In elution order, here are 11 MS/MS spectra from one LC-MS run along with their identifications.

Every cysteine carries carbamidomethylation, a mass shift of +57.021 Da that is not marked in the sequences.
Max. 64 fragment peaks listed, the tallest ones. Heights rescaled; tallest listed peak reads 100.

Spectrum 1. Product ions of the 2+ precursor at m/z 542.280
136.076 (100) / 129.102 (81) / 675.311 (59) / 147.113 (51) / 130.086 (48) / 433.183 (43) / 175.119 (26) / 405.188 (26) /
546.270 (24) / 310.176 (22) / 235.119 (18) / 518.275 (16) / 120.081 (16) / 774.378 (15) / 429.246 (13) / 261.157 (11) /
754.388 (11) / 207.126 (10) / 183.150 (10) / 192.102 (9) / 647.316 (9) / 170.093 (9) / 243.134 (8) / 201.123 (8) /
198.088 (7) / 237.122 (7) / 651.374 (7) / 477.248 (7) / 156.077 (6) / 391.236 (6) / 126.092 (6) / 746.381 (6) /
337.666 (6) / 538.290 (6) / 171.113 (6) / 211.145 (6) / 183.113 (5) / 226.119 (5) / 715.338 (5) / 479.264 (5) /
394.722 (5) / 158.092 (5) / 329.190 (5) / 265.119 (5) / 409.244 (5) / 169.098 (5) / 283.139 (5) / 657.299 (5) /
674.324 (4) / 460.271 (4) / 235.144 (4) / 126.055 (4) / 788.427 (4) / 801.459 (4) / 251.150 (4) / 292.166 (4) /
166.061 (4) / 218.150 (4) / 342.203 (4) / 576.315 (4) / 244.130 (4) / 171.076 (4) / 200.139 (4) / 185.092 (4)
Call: [Gln->pyro-Glu]-QSPHLEVYK
Probability: 99%
Ions assigned: 136.08 immonium Y, 129.10 y1-H2O, 675.31 b6, 147.11 y1, 130.09 y1-NH3, 433.18 b4, 405.19 a4, 546.27 b5, 310.18 y2, 235.12 PH internal, 518.28 a5, 774.38 b7, 207.13 PH-CO internal, 647.32 a6, 243.13 LE internal, 651.37 y5, 477.25 PHLE internal, 391.24 y3-H2O, 746.38 a7, 538.29 y4, 479.26 HLEV internal, 394.72 y6 2+, 409.24 y3, 657.30 b6-H2O, 788.43 y6, 251.15 HL internal, 292.17 y2-H2O, 342.20 LEV internal, 576.32 PHLEV internal, 171.08 a2, 185.09 SP internal

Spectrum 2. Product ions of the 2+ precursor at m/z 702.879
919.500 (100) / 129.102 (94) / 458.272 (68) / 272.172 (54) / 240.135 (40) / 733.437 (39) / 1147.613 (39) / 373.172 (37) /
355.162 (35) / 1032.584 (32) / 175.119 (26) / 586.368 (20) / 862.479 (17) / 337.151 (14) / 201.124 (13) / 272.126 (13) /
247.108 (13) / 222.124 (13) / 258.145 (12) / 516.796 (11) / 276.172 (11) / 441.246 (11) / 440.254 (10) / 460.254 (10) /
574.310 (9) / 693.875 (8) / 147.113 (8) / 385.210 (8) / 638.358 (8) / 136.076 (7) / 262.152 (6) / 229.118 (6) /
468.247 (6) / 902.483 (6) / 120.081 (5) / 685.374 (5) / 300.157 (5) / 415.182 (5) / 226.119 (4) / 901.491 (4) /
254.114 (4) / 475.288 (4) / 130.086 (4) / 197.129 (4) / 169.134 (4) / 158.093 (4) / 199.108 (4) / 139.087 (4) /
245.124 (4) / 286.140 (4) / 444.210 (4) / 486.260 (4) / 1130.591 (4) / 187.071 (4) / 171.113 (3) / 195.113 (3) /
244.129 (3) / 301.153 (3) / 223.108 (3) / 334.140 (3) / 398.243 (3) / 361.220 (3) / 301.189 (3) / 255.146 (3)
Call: EKDIGEFKPVSR
Probability: 99%
Ions assigned: 919.50 y8, 458.27 y4, 240.14 b2-H2O, 733.44 y6, 1147.61 y10, 373.17 b3, 355.16 b3-H2O, 1032.58 y9, 175.12 y1, 586.37 y5, 862.48 y7, 201.12 DI-CO internal, 258.15 b2, 516.80 y9 2+, 276.17 FK internal, 441.25 y4-NH3, 460.25 y8 2+, 574.31 y10 2+, 693.88 precursor-H2O 2+, 638.36 y11 2+, 262.15 y2, 229.12 DI internal, 468.25 b4-H2O, 902.48 y8-NH3, 120.08 immonium F, 300.16 IGE internal, 415.18 DIGE internal, 901.49 y8-H2O, 197.13 PV internal, 169.13 PV-CO internal, 158.09 y1-NH3, 245.12 y2-NH3, 286.14 DIG internal, 486.26 b4, 1130.59 y10-NH3, 187.07 GE internal, 171.11 IG internal, 244.13 KD internal, 334.14 GEF internal, 361.22 y3

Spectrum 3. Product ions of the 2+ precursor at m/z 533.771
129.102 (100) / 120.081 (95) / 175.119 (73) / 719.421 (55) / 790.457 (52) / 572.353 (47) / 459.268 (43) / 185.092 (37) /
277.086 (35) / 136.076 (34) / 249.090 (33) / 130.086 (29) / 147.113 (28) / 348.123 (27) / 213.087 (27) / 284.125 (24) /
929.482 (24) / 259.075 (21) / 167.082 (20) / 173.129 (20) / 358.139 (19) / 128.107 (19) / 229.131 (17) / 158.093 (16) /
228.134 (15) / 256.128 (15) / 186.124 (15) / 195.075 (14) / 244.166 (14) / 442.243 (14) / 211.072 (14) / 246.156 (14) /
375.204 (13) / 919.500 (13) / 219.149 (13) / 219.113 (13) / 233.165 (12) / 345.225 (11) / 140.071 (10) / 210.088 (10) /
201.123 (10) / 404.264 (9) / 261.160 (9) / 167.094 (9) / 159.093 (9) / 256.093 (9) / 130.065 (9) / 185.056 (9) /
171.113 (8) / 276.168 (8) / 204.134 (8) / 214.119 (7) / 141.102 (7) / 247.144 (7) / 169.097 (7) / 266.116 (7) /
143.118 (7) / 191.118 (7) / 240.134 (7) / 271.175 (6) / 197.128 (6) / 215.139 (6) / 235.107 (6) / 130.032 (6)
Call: M[Oxidation]EAFLNVAR
Probability: 99%
Ions assigned: 120.08 immonium F, 175.12 y1, 719.42 y6, 790.46 y7, 572.35 y5, 459.27 y4, 277.09 b2, 249.09 a2, 348.12 b3, 213.09 b2-CH4SO, 284.13 b3-CH4SO, 259.08 b2-H2O, 229.13 y2-NH3, 158.09 y1-NH3, 228.13 LN internal, 186.12 NV-CO internal, 442.24 y4-NH3, 246.16 y2, 375.20 FLN internal, 919.50 y8, 219.11 AF internal, 233.17 FL-CO internal, 345.23 y3, 261.16 FL internal, 171.11 VA internal, 214.12 NV internal, 143.12 VA-CO internal, 191.12 AF-CO internal

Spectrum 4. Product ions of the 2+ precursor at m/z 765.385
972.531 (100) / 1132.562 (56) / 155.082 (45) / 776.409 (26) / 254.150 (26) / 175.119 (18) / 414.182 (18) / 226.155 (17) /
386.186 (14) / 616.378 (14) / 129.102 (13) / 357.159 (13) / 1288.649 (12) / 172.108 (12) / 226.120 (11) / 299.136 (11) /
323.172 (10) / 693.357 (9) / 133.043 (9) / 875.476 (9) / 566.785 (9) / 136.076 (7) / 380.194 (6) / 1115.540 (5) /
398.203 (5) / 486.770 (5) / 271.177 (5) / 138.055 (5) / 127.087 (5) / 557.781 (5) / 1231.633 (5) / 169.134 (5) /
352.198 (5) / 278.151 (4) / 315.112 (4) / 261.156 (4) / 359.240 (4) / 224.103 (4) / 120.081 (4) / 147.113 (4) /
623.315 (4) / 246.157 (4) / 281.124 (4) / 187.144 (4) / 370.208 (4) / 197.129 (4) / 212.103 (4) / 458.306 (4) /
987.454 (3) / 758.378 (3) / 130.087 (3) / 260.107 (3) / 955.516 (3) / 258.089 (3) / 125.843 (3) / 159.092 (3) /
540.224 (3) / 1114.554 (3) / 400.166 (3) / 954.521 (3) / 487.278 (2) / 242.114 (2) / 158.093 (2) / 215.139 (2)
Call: GSPGVCPVCGTVLAR
Probability: 99%
Ions assigned: 972.53 y9, 1132.56 y10, 155.08 PG internal, 776.41 y7, 254.15 PGV internal, 175.12 y1, 414.18 PGVC internal, 616.38 y6, 357.16 VCP internal, 1288.65 y12, 299.14 b4, 693.36 y13 2+, 133.04 immonium C(cam), 875.48 y8, 566.79 y10 2+, 380.19 b5-H2O, 1115.54 y10-NH3, 398.20 b5, 486.77 y9 2+, 127.09 PG-CO internal, 557.78 y10-H2O 2+, 1231.63 y11, 169.13 PV-CO internal, 359.24 y3, 224.10 b3-H2O, 246.16 y2, 281.12 b4-H2O, 370.21 a5, 197.13 PV internal, 458.31 y4, 260.11 VC internal, 955.52 y9-H2O M+1, 258.09 CP internal, 540.22 b6-H2O, 1114.55 y10-H2O, 954.52 y9-H2O, 242.11 b3, 158.09 y1-NH3

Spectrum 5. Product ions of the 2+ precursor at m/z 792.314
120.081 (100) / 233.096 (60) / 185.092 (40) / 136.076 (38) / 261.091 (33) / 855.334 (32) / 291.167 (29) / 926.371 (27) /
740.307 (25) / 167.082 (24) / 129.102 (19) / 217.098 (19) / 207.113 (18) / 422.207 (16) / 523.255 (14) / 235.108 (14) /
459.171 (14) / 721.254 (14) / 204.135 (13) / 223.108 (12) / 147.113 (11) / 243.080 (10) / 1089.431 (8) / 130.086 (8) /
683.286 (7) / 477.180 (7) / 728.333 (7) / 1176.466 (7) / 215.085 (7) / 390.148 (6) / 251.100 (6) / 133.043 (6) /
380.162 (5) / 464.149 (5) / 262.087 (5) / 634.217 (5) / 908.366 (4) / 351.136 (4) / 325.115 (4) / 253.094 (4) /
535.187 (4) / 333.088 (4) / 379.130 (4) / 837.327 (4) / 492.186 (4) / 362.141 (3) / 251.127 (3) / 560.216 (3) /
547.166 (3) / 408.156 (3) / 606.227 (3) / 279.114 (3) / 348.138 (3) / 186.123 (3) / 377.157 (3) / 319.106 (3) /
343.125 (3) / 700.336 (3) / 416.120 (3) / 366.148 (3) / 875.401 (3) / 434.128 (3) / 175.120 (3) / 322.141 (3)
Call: EMFSYADGCTMSGK
Probability: 99%
Ions assigned: 120.08 immonium F, 233.10 a2, 136.08 immonium Y, 261.09 b2, 855.33 y8, 291.17 y3, 926.37 y9, 740.31 y7, 129.10 y1-H2O, 217.10 FS-H2O internal, 207.11 FS-CO internal, 422.21 y4, 523.26 y5, 235.11 FS internal, 204.14 y2, 147.11 y1, 243.08 b2-H2O, 1089.43 y10, 130.09 y1-NH3, 683.29 y6, 477.18 b4-H2O, 1176.47 y11, 390.15 b3-H2O, 133.04 immonium C(cam), 380.16 a3, 262.09 CT internal, 908.37 y9-H2O, 333.09 DGC internal, 837.33 y8-H2O, 362.14 y7-NH3 2+, 408.16 b3, 279.11 MF internal, 348.14 MFS-H2O internal, 186.12 y2-H2O, 319.11 GCT internal, 366.15 MFS internal, 322.14 SYA internal

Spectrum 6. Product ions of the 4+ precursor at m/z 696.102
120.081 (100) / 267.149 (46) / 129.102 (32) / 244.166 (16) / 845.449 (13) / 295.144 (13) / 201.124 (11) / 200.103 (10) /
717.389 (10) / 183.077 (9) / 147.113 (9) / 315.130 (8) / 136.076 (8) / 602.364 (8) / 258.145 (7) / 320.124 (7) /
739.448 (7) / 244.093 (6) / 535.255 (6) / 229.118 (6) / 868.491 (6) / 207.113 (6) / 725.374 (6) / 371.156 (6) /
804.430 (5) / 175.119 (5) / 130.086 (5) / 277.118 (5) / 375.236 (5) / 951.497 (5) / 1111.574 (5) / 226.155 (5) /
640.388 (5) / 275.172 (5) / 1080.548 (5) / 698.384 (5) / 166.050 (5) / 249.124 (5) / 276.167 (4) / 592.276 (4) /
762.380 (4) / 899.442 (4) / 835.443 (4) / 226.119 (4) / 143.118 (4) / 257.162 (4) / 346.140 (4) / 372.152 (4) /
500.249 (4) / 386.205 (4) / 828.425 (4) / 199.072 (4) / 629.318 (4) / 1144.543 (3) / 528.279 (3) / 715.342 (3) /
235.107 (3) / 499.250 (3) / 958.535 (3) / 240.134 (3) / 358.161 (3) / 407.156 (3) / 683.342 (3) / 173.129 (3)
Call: AQDIEYKNEGALPSADKFGLVMEQK
Probability: 90%
Ions assigned: 120.08 immonium F, 129.10 y1-H2O, 200.10 b2, 183.08 b2-NH3, 147.11 y1, 315.13 b3, 136.08 immonium Y, 258.15 y2-NH3, 535.26 y4, 725.37 y13 2+, 371.16 PSAD internal, 804.43 y7, 130.09 y1-NH3, 951.50 y8, 275.17 y2, 257.16 y2-H2O, 372.15 NEGA internal, 386.21 y3-H2O, 499.25 PSADK internal, 358.16 DIE internal

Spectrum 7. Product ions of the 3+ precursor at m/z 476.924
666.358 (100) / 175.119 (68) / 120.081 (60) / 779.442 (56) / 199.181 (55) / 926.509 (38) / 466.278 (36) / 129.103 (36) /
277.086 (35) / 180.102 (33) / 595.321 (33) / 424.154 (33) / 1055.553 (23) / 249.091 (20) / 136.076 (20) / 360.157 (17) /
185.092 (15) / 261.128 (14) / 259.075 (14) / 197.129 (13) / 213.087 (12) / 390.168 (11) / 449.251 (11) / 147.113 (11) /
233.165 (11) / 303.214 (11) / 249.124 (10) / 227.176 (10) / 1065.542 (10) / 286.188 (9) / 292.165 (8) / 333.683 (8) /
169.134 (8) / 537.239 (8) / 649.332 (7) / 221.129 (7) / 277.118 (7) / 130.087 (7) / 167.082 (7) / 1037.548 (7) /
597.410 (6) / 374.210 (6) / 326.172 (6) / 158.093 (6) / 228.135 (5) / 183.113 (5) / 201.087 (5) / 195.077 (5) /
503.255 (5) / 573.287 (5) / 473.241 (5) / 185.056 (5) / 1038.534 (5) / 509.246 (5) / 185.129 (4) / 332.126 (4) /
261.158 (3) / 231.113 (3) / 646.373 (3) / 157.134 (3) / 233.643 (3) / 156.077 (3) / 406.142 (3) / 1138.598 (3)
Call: IIM[Oxidation]EFIAEYKR
Probability: 99%
Ions assigned: 666.36 y5, 175.12 y1, 120.08 immonium F, 779.44 y6, 199.18 a2, 926.51 y7, 466.28 y3, 277.09 M[Oxidation]E internal, 595.32 y4, 424.15 M[Oxidation]EF internal, 1055.55 y8, 249.09 M[Oxidation]E-CO internal, 136.08 immonium Y, 261.13 IM[Oxidation] internal, 259.08 M[Oxidation]E-H2O internal, 390.17 IM[Oxidation]E internal, 449.25 y3-NH3, 233.17 FI-CO internal, 303.21 y2, 249.12 EF-CO internal, 227.18 b2, 286.19 y2-NH3, 292.17 YK internal, 333.68 y5 2+, 537.24 IM[Oxidation]EF internal, 649.33 y5-NH3, 277.12 EF internal, 1037.55 y8-H2O, 374.21 b3, 158.09 y1-NH3, 201.09 AE internal, 503.26 b4, 1038.53 y8-NH3, 185.13 IA internal, 261.16 FI internal, 157.13 IA-CO internal, 233.64 y3 2+, 406.14 M[Oxidation]EF-H2O internal, 1138.60 y9-CH4SO

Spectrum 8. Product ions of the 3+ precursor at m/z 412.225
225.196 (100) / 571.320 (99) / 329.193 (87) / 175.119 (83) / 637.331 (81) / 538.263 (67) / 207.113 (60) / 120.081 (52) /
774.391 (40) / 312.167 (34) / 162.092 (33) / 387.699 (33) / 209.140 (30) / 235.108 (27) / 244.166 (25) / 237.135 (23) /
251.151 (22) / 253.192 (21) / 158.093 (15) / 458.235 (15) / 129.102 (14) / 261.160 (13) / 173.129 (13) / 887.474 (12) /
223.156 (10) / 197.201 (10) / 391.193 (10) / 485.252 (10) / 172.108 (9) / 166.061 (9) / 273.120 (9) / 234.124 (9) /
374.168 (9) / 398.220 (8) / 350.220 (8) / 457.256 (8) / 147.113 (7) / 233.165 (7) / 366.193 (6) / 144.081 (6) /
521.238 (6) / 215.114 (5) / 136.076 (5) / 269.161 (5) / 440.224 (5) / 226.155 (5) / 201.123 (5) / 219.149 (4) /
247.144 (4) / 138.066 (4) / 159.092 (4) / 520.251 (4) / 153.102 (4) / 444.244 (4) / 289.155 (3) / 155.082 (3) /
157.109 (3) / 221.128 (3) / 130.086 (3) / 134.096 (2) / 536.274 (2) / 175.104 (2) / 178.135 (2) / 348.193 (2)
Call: ISFLHVFTDR
Probability: 99%
Ions assigned: 175.12 y1, 637.33 y5, 538.26 y4, 120.08 immonium F, 774.39 y6, 387.70 y6 2+, 158.09 y1-NH3, 173.13 a2, 887.47 y7, 391.19 y3, 485.25 SFLH internal, 273.12 y2-NH3, 374.17 y3-NH3, 398.22 FLH internal, 350.22 LHV internal, 521.24 y4-NH3, 201.12 b2, 520.25 y4-H2O, 444.24 y7 2+, 157.11 y1-H2O, 348.19 b3

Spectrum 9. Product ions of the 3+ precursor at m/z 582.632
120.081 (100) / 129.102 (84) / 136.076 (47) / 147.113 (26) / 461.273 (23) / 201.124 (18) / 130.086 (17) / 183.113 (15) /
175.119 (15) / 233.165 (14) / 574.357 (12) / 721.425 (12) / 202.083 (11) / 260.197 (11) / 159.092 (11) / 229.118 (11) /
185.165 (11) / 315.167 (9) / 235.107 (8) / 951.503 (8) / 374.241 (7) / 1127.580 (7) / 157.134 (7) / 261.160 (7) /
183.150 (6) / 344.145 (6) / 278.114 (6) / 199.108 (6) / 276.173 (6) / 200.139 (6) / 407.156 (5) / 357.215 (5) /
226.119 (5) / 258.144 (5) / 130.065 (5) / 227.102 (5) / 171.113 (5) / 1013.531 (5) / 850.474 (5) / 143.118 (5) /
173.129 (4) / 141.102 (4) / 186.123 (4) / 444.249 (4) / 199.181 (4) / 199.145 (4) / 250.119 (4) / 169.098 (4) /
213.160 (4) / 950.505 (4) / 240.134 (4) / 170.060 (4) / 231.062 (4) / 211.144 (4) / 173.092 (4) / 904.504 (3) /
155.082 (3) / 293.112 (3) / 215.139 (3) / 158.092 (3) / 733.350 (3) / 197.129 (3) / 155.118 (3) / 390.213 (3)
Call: LDDFKNYEFLSNLK
Probability: 99%
Ions assigned: 120.08 immonium F, 129.10 y1-H2O, 136.08 immonium Y, 147.11 y1, 461.27 y4, 201.12 a2, 130.09 y1-NH3, 233.17 FL-CO internal, 574.36 y5, 721.43 y6, 202.08 SN internal, 260.20 y2, 229.12 b2, 315.17 LSN internal, 374.24 y3, 1127.58 y9, 261.16 FL internal, 344.15 b3, 278.11 NY internal, 276.17 FK internal, 407.16 NYE internal, 357.22 y3-NH3, 1013.53 y8, 850.47 y7, 444.25 y4-NH3, 250.12 NY-CO internal, 231.06 DD internal, 293.11 YE internal, 733.35 b6, 390.21 FKN internal

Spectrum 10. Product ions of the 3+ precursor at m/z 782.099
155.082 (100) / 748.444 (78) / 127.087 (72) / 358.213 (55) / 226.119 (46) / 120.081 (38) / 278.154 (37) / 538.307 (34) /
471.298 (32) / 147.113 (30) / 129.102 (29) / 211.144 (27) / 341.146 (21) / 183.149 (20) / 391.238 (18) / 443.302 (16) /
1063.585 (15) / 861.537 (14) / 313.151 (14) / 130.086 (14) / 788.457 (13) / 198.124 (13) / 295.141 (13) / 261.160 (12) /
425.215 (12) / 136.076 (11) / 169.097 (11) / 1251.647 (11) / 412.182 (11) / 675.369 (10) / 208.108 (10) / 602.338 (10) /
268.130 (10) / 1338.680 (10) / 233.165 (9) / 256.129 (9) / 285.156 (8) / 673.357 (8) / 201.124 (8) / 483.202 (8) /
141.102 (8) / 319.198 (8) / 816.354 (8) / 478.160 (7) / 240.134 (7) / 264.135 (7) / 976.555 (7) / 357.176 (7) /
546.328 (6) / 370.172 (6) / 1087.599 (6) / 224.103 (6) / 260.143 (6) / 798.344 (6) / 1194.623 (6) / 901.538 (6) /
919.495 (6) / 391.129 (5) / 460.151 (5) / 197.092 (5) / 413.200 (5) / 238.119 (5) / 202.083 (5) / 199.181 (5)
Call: EKLSLFSNIPQDAIIENLTAK
Probability: 90%
Ions assigned: 120.08 immonium F, 147.11 y1, 129.10 y1-H2O, 130.09 y1-NH3, 788.46 y7, 675.37 y6, 201.12 y2-NH3, 319.20 y3, 240.13 b2-H2O, 546.33 y5, 1087.60 y10, 901.54 y8, 919.50 b8

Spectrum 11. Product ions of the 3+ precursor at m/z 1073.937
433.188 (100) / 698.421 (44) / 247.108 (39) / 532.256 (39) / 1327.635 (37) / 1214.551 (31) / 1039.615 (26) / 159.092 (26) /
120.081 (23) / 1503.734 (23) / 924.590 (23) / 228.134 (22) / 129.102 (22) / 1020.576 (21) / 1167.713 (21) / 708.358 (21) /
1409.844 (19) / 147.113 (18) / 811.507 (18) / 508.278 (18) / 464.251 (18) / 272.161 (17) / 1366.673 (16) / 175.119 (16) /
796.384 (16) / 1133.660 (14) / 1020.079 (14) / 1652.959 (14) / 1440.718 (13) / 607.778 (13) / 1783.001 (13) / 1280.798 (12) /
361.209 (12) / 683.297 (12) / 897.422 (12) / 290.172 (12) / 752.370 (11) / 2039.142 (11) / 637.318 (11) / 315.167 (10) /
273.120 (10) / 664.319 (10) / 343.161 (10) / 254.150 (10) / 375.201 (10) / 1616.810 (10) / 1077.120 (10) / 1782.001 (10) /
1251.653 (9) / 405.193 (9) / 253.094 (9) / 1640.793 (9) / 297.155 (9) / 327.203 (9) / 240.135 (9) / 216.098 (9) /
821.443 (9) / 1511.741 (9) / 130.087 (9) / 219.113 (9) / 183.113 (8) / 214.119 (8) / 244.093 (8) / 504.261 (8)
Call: LNSQGLENVLIGTVEGSVELKDILPILAER
Probability: 90%
Ions assigned: 698.42 y6, 1039.62 y9, 924.59 y8, 228.13 b2, 1020.58 y19 2+ M+1, 1167.71 y10, 1409.84 y12, 811.51 y7, 272.16 IGT internal, 175.12 y1, 1020.08 y19 2+, 1652.96 y15, 1783.00 y16 M+1, 1280.80 y11, 2039.14 y19, 315.17 b3, 273.12 SQG internal, 343.16 ENV internal, 254.15 IGT-H2O internal, 375.20 y3, 1782.00 y16, 297.16 b3-H2O, 327.20 NVL internal

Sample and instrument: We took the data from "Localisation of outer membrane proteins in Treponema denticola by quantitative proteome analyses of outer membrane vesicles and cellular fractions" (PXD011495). Species of origin: Treponema denticola ATCC 35405. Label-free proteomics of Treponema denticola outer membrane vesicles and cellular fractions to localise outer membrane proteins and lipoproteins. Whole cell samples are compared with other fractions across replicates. Experimental condition: strain: ATCC 35405. Enzymatic digestion was performed using trypsin. The mass spectrometer used was Q Exactive, with HCD as the fragmentation method.